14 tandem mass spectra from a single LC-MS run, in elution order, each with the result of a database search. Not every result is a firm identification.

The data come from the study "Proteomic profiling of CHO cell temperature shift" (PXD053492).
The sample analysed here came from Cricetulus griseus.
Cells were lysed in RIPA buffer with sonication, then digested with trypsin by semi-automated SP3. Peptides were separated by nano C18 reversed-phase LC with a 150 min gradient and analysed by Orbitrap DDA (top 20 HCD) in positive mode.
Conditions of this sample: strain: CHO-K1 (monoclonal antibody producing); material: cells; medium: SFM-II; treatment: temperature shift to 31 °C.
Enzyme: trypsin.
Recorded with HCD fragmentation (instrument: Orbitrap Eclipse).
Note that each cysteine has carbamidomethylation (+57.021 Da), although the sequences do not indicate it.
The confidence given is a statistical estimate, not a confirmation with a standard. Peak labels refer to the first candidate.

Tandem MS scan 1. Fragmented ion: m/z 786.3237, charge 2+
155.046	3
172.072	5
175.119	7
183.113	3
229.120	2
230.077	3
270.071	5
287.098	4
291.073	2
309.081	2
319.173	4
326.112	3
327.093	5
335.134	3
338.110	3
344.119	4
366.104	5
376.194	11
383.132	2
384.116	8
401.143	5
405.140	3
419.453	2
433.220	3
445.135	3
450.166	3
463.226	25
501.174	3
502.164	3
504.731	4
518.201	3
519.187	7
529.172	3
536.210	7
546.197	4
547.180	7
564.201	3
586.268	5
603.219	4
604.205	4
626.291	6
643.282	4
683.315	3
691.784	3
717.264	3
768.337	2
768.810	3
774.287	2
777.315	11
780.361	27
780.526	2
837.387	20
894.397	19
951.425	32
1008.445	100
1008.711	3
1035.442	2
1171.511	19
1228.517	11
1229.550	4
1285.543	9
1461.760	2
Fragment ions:
m/z 175.119: y1+ +R
m/z 319.173: y3+ +GS
m/z 376.194: y4+ +G
m/z 463.226: y5+ +S
m/z 626.291: y6+ +Y
m/z 683.315: y7+ +G
m/z 780.361: y8+ +P
m/z 837.387: y9+ +G
m/z 894.397: y10+ +G
m/z 951.425: y11+ +G
m/z 1008.445: y12+ +G
m/z 504.731: y12++
m/z 1171.511: y13+ +Y
m/z 586.268: y13++
m/z 1228.517: y14+ +G
m/z 1285.543: y15+ +G
m/z 643.282: y15++
m/z 172.072: b2+ +GN
m/z 287.098: b3+ +D
m/z 344.119: b4+ +G
m/z 401.143: b5+ +G
m/z 564.201: b6+ +Y
m/z 691.784: y16-H2O++
m/z 155.046: b2-NH3+
m/z 270.071: b3-NH3+
m/z 326.112: b4-H2O+
m/z 327.093: b4-NH3+
m/z 383.132: b5-H2O+
m/z 384.116: b5-NH3+
m/z 546.197: b6-H2O+
m/z 547.180: b6-NH3+
m/z 603.219: b7-H2O+
m/z 604.205: b7-NH3+
m/z 717.264: b9-H2O+
m/z 774.287: b10-H2O+
m/z 536.210: a6+
m/z 777.315: p-H2O++
m/z 230.077: internal ND
m/z 335.134: internal GGYG
Suggested sequence: GNDGGYGGGGPGYSGGSR [0.99]
Precursor error: -4.3 ppm; Backbone bonds with an ion: 15 of 17; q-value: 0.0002; Neutral mass: 1570.633 Da

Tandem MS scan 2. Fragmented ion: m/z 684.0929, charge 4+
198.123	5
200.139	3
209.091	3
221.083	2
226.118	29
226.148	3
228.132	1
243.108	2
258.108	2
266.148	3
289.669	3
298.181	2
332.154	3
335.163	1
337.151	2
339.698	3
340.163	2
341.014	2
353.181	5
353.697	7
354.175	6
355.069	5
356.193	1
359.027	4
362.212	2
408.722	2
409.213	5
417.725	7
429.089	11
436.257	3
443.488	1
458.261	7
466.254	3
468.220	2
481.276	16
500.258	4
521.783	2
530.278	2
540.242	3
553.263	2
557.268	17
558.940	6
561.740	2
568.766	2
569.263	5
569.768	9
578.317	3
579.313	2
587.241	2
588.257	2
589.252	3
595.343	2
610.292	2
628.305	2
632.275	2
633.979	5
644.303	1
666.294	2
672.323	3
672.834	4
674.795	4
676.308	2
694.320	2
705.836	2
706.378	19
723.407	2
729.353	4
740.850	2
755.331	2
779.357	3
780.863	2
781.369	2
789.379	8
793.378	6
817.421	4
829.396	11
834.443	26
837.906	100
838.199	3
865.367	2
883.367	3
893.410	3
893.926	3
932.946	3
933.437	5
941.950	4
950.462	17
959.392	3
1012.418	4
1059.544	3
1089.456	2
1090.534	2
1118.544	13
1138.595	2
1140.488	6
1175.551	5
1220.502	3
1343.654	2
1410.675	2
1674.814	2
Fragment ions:
m/z 332.154: y3+ +NQA
m/z 557.268: y5+ +PQ
m/z 694.320: y6+ +H
m/z 950.462: y8+ +QQ
m/z 1175.551: y10+ +PQ
m/z 740.850: y13++ +APH
m/z 789.379: y14++ +P
m/z 1674.814: y15+ +P
m/z 837.906: y15++
m/z 558.940: y15+++
m/z 633.979: y17+++ +PQ
m/z 481.276: b5+
m/z 289.669: b6++ +P
m/z 706.378: b7+ +Q
m/z 353.697: b7++
m/z 834.443: b8+ +Q
m/z 417.725: b8++
m/z 466.254: b9++ +P
m/z 1059.544: b10+ +Q
m/z 530.278: b10++
m/z 540.242: y5-NH3+
m/z 780.863: y14-NH3++
m/z 829.396: y15-NH3++
m/z 893.410: y16-NH3++
m/z 941.950: y17-NH3++
m/z 1118.544: y20-NH3++
m/z 817.421: b8-NH3+
m/z 408.722: b8-H2O++
m/z 409.213: b8-NH3++
m/z 1138.595: b11-H2O+
m/z 198.123: internal PQ-CO
m/z 226.118: internal PQ
m/z 243.108: internal QN
m/z 266.148: internal PPA
m/z 340.163: internal PQN
m/z 353.181: internal PPSA
m/z 354.175: internal PQQ
m/z 468.220: internal PQNQ
m/z 500.258: internal PPAPH
m/z 781.369: y14-NH3++ isotope
Suggested sequence: KPPSAPQQPQPPAPHPQQQHPQNQA [0.99]
Precursor error: -3.9 ppm; Backbone bonds with an ion: 13 of 24; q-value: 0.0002; Species: Cricetulus griseus; Neutral mass: 2732.342 Da

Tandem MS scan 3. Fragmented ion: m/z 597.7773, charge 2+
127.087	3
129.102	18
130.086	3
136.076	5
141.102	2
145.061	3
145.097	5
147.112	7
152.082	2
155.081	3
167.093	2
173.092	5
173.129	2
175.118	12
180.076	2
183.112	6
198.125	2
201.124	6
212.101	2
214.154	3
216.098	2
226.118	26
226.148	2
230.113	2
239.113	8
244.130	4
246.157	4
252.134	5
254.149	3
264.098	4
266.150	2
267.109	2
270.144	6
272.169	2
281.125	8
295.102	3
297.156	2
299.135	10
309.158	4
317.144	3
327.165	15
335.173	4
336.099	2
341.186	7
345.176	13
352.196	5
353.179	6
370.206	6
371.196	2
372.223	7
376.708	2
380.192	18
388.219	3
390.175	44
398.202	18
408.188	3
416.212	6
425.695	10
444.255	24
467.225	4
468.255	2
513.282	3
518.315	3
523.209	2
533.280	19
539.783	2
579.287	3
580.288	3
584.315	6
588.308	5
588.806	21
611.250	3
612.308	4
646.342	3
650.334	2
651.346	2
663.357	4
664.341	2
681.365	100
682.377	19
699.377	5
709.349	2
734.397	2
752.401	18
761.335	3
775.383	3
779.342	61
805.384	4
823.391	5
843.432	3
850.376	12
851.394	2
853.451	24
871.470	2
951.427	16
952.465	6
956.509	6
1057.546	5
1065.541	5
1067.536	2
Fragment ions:
m/z 175.118: y1+ +R
m/z 246.157: y2+ +A
m/z 444.255: y4+ +PT
m/z 611.250: y5+ +S[Phospho]
m/z 779.342: y7+ +PA
m/z 390.175: y7++
m/z 850.376: y8+ +A
m/z 425.695: y8++
m/z 951.427: y9+ +T
m/z 145.061: b2+ +GS
m/z 244.130: b3+ +V
m/z 345.176: b4+ +T
m/z 416.212: b5+ +A
m/z 513.282: y5-H3PO4+
m/z 681.365: y7-H3PO4+
m/z 761.335: y7-H2O+
m/z 341.186: y7-H3PO4++
m/z 752.401: y8-H3PO4+
m/z 376.708: y8-H3PO4++
m/z 853.451: y9-H3PO4+
m/z 226.118: b3-H2O+
m/z 327.165: b4-H2O+
m/z 398.202: b5-H2O+
m/z 388.219: a5+
m/z 145.097: internal TA-CO
m/z 155.081: internal TA-H2O
m/z 173.092: internal TA
m/z 173.129: internal VT-CO
m/z 183.112: internal VT-H2O
m/z 201.124: internal VT
m/z 252.134: internal TAP-H2O
m/z 270.144: internal TAP
Suggested sequence: GSVTAPAS[Phospho]PTAR [0.98]
Precursor error: -3.4 ppm; Backbone bonds with an ion: 8 of 11; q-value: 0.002; Neutral mass: 1193.540 Da

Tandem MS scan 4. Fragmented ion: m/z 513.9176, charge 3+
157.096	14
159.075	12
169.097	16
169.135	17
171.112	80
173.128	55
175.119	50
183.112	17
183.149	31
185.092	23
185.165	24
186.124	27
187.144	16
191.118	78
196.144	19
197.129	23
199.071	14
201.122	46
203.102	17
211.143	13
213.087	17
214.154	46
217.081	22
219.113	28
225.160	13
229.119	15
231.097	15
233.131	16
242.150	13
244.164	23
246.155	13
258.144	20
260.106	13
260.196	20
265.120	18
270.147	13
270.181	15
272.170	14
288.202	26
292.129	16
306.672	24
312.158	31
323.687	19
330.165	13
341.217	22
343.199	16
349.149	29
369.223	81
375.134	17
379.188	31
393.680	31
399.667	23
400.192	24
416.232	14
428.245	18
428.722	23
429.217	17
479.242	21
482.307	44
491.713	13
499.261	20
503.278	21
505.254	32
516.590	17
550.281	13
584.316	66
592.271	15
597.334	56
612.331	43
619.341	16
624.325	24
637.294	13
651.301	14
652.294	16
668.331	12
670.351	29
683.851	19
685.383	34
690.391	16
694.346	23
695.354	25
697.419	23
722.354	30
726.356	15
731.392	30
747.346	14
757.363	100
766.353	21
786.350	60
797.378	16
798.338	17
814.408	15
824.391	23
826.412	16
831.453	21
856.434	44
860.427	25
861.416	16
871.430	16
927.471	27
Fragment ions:
m/z 260.196: y2+ +LK
m/z 503.278: y4+ +EN
m/z 731.392: y6+ +DL
m/z 860.427: y7+ +E
m/z 429.217: b4+
m/z 592.271: b5+ +Y
m/z 668.331: y11-NH3++
m/z 159.075: a2+
Suggested sequence: ADKNYSEDLENLK via the M+1 peak [0.45]
Neutral mass: 1538.731 Da (M+1 peak)

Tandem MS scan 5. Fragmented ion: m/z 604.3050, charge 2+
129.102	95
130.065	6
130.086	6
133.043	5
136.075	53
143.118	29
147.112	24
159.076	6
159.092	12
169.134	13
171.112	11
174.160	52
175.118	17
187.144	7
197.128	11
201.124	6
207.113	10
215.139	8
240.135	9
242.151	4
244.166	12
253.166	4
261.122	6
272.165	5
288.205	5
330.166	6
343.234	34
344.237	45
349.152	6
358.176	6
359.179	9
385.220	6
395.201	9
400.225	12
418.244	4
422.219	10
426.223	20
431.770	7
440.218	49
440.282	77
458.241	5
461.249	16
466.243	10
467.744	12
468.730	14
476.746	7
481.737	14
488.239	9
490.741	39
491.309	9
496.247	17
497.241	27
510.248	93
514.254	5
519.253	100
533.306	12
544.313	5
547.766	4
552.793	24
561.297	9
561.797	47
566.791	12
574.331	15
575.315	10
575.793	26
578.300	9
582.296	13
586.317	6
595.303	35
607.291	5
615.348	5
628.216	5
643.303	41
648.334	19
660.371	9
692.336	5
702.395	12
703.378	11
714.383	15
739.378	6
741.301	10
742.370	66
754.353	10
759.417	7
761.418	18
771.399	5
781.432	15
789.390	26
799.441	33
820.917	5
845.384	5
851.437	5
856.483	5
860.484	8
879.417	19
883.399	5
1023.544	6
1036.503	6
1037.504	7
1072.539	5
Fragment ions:
m/z 175.118: y1+ +R
m/z 288.205: y2+ +L
m/z 595.303: y4+ +FC
m/z 742.370: y5+ +F
m/z 468.730: y7++ +HG
m/z 547.766: y9++ +AS
m/z 272.165: b3+ +LAS
m/z 466.243: b5+ +HG
m/z 244.166: a3+
m/z 133.043: C(cam) immonium
Suggested sequence: LASHGFFCLR [0.55]
Neutral mass: 1206.595 Da

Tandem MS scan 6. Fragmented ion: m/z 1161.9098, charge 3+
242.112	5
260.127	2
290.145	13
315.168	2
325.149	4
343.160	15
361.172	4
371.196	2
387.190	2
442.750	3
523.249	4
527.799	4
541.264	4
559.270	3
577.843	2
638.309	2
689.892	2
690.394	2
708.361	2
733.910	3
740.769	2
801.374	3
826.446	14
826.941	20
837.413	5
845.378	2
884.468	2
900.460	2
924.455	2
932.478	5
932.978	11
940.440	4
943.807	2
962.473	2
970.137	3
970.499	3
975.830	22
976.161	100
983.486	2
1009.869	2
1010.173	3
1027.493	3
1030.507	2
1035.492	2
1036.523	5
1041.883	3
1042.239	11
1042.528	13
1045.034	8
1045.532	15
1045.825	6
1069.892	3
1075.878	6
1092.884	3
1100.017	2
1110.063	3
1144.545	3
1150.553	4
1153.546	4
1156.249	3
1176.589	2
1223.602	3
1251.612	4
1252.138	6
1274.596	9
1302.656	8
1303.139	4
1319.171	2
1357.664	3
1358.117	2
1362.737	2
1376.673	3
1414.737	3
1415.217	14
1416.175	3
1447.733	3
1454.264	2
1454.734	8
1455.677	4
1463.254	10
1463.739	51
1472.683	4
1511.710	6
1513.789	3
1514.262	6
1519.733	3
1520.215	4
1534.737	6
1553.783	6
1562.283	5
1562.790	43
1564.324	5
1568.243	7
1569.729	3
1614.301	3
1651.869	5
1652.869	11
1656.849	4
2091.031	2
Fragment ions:
m/z 290.145: y2+ +DR
m/z 442.750: y7++
m/z 527.799: y9++ +AV
m/z 689.892: y12++ +PQV
m/z 1651.869: y15+ +GES
m/z 826.446: y15++
m/z 932.478: y17++ +PN[Deamidated]
m/z 1045.034: y19++ +PQ
m/z 1562.283: y30++
m/z 260.127: b3+ +TAS
m/z 361.172: b4+ +T
m/z 559.270: b6+ +PT
m/z 1153.546: b13+
m/z 1036.523: y19-NH3++
m/z 1357.664: y26-NH3++
m/z 1454.734: y28-NH3++
m/z 1553.783: y30-NH3++
m/z 242.112: b3-H2O+
m/z 343.160: b4-H2O+
m/z 541.264: b6-H2O+
m/z 638.309: b7-H2O+
m/z 1156.249: p-NH3+++
m/z 690.394: y12++ isotope
m/z 826.941: y15++ isotope
m/z 1045.532: y19++ isotope
Suggested sequence: TASTPTPPQTGGGLEPQPN[Deamidated]GESPQVAVIIRPDDR [0.80] or TASTPTPPQTGGGLEPQPNGESPQ[Deamidated]VAVIIRPDDR [0.05]
Neutral mass: 3482.708 Da

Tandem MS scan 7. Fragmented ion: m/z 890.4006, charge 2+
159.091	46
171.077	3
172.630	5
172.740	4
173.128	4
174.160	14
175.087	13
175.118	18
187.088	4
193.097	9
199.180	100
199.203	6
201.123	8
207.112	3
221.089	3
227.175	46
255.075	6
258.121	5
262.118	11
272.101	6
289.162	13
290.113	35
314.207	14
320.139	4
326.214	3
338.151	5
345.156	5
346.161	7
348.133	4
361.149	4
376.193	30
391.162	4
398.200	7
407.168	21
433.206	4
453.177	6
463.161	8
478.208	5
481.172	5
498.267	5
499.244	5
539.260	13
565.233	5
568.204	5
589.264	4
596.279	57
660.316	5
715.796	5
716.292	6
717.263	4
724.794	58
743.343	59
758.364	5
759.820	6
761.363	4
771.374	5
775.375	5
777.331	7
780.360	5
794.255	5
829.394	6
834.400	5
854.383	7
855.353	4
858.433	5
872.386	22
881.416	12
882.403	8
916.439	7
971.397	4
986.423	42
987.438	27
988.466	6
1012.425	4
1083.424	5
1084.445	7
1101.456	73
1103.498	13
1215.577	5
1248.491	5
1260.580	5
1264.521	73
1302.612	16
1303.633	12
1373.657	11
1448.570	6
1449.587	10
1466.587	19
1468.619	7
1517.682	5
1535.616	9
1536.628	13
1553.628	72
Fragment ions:
m/z 398.200: y3+ +HEL
m/z 499.244: y4+ +T
m/z 829.394: y7+ +TQT
m/z 916.439: y8+ +S
m/z 1215.577: y11+ +LDA
m/z 1302.612: y12+ +S
m/z 1373.657: y13+ +A
m/z 780.360: y14++ +W
m/z 221.089: b2+ +GY
m/z 407.168: b3+ +W
m/z 478.208: b4+ +A
m/z 565.233: b5+ +S
m/z 771.374: y14-H2O++
m/z 660.316: b6-H2O+
m/z 1264.521: b12-NH3+
m/z 193.097: a2+
m/z 881.416: p-H2O++
m/z 159.091: W immonium
Suggested sequence: GYWASLDASTQTTHEL [0.60]
Neutral mass: 1778.787 Da

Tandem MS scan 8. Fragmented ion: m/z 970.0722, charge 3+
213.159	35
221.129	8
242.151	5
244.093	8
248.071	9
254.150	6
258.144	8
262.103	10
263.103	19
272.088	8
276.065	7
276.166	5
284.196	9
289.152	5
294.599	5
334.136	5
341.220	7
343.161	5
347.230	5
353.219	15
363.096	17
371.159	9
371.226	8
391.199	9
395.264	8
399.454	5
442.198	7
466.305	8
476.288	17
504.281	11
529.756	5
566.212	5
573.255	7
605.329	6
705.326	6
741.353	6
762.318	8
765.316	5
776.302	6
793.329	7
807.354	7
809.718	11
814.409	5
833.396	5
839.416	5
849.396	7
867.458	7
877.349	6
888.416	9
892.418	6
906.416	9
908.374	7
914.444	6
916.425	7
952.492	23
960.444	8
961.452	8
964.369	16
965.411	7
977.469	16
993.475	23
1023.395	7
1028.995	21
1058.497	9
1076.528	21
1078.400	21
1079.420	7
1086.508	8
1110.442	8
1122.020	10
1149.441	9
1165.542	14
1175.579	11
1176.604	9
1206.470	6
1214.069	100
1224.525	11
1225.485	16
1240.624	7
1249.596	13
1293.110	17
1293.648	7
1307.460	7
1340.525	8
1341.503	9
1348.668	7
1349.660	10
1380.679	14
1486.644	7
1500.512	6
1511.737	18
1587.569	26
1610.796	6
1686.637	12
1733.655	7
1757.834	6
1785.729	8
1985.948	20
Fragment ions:
m/z 262.103: y3+ +DAG
m/z 908.374: y9+
m/z 1023.395: y10+ +D
m/z 1110.442: y11+ +S
m/z 1733.655: y16+
m/z 284.196: b3+ +GIL
m/z 341.220: b4+ +G
m/z 504.281: b5+ +Y
m/z 605.329: b6+ +T
m/z 849.396: b8+ +ED
m/z 977.469: b9+ +Q
m/z 1076.528: b10+ +V
m/z 1175.579: b11+ +V
m/z 244.093: y3-H2O+
m/z 1206.470: y12-H2O+
m/z 1079.420: y20-NH3++
m/z 960.444: b9-NH3+
m/z 1058.497: b10-H2O+
m/z 476.288: a5+
m/z 961.452: b9-NH3+ isotope
Suggested sequence: GILGYTEDQVVSCDFNSDSHSSTFDAG [0.90]
Precursor error: -6.6 ppm; Backbone bonds with an ion: 12 of 26; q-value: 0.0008; Neutral mass: 2907.195 Da

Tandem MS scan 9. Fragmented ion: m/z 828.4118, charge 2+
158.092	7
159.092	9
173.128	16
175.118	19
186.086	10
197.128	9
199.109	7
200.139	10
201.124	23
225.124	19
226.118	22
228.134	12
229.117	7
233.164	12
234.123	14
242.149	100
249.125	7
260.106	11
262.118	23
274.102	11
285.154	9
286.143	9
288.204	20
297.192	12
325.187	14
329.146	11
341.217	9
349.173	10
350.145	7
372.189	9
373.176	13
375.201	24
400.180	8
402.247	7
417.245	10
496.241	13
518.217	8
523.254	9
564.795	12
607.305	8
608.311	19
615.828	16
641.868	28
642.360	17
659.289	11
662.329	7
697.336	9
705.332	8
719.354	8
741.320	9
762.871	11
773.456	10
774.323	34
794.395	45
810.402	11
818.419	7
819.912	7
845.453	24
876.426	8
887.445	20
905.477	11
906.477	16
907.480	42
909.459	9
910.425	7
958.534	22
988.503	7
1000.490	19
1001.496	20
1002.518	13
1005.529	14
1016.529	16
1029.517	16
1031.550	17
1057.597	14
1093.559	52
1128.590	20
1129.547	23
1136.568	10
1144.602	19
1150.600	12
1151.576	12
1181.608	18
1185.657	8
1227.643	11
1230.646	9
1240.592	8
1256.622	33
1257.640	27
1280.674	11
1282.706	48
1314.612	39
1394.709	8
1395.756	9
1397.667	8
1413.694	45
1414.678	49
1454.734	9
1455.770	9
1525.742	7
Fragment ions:
m/z 349.173: y3+ +SDK
m/z 496.241: y4+ +F
m/z 774.323: y6+ +DY
m/z 1000.490: y8+ +LI
m/z 1129.547: y9+ +E
m/z 1314.612: y11+ +GQ
m/z 1413.694: y12+ +V
m/z 242.149: b2+ +LQ
m/z 341.217: b3+ +V
m/z 1240.592: y10-NH3+
m/z 762.871: y13-NH3++
m/z 225.124: b2-NH3+
m/z 285.154: internal QVG
m/z 1001.496: y8+ isotope
Suggested sequence: LQVGQELIDYFSDK via the M+1 peak [0.90]
Backbone bonds with an ion: 7 of 13; Neutral mass: 1654.809 Da (M+1 peak)

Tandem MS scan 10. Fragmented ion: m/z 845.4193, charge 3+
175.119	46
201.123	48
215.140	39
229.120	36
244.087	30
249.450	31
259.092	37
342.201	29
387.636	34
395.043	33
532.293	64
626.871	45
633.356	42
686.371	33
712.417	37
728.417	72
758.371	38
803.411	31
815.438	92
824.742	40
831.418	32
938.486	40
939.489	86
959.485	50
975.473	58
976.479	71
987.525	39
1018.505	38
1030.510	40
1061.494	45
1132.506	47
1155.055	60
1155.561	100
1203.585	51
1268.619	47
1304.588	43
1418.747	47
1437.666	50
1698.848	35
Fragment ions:
m/z 175.119: y1+ +R
m/z 532.293: y4+ +PM[Oxidation]L
m/z 728.417: y6+ +PV
m/z 815.438: y7+ +S
m/z 975.473: y8+ +C
m/z 758.371: y13++
m/z 1018.505: b9+
m/z 976.479: y8+ isotope
Suggested sequence: FSLDEEAILPDQTVCSPVPM[Oxidation]LR via the M+1 peak [0.85]
Backbone bonds with an ion: 6 of 21; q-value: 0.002; Neutral mass: 2533.236 Da (M+1 peak)

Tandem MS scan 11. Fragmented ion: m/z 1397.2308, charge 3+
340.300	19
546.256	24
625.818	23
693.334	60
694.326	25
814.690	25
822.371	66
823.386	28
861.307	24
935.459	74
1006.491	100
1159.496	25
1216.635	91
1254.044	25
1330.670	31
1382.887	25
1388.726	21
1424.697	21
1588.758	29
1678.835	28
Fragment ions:
m/z 546.256: y4+
m/z 693.334: y5+ +F
m/z 822.371: y6+ +E
m/z 935.459: y7+ +L
m/z 1006.491: y8+ +A
m/z 1216.635: y10+ +PI
m/z 1330.670: y11+ +N
m/z 1588.758: y13+ +EE
m/z 861.307: b8+
Suggested sequence: NTSAQDDEMGCTWGMGEDAVEDEAEENPIALEFQQDR via the M+2 peak [0.65] or N[Deamidated]TSAQDDEMGCTWGMGEDAVEDEAEENPIALEFQQDR via the M+1 peak [0.20]
Species: Cricetulus griseus; Neutral mass: 4188.671 Da (M+2 peak)

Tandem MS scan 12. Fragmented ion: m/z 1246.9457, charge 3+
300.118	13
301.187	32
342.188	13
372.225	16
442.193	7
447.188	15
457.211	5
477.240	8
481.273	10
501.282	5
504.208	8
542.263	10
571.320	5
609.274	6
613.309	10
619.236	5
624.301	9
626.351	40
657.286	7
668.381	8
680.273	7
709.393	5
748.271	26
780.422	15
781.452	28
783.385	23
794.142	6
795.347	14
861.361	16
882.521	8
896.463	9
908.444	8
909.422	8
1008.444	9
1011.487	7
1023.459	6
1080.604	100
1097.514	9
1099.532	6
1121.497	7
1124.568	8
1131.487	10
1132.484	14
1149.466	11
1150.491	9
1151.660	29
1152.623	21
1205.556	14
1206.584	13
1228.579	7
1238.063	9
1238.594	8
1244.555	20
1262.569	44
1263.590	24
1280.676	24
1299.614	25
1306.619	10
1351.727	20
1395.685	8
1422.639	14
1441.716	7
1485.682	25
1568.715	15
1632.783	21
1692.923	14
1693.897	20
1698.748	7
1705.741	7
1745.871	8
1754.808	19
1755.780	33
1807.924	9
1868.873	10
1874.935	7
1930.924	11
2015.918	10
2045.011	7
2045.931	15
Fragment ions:
m/z 301.187: y3+ +PGK
m/z 372.225: y4+ +A
m/z 571.320: y6+ +AQ
m/z 781.452: y8+ +PL
m/z 882.521: y9+ +T
m/z 1080.604: y11+ +PT
m/z 1151.660: y12+ +A
m/z 1280.676: y13+ +E
m/z 1351.727: y14+ +A
m/z 1692.923: y17+ +PML
m/z 1807.924: y18+ +D
m/z 680.273: b6+
m/z 1149.466: b11+
m/z 1262.569: b12+ +L
m/z 1930.924: b18+
m/z 2045.931: b19+ +D
m/z 1131.487: b11-H2O+
m/z 1244.555: b12-H2O+
m/z 1121.497: a11+
m/z 342.188: internal PML
m/z 457.211: internal LDPM
m/z 542.263: internal PMLAE
m/z 1132.484: b11-H2O+ isotope
Suggested sequence: FCSGDLGPESVLPDTQ[Deamidated]LLDPMLAEAPTTPLAQAPGK via the M+1 peak [0.70] or FCSGDLGPESVLPDTQLLDPMLAEAPTTPLAQAPGK via the M+2 peak [0.20]
Neutral mass: 3737.815 Da (M+1 peak)

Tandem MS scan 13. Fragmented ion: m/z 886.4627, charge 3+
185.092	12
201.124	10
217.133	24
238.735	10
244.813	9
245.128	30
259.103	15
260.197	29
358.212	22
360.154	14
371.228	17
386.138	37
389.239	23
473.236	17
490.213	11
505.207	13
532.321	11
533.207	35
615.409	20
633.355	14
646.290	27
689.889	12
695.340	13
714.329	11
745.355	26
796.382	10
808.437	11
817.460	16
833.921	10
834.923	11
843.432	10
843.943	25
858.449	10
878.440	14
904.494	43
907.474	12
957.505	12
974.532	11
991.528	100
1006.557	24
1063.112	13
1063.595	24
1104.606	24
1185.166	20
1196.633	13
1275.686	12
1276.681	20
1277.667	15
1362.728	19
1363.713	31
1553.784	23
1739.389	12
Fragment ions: -
Suggested sequence: no reliable match
Neutral mass: 2656.366 Da

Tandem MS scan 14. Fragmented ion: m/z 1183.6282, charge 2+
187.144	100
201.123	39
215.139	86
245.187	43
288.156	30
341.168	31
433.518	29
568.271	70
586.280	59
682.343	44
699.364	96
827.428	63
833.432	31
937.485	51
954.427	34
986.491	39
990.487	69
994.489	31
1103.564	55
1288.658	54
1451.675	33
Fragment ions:
m/z 245.187: y2+ +LL
m/z 201.123: b2+ +SL
m/z 586.280: b6+
m/z 699.364: b7+ +L
m/z 827.428: b8+ +Q
m/z 990.487: b9+ +Y
m/z 1103.564: b10+ +L
m/z 1288.658: b12+ +QG
m/z 568.271: b6-H2O+
m/z 682.343: b7-NH3+
m/z 187.144: internal TL-CO
m/z 215.139: internal TL
m/z 288.156: internal SVT
Suggested sequence: SLNAEALQYLQGYLQAASVTLL [0.90]
Precursor error: -4.7 ppm; Backbone bonds with an ion: 8 of 21; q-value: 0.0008; Species: Cricetulus griseus; Neutral mass: 2365.242 Da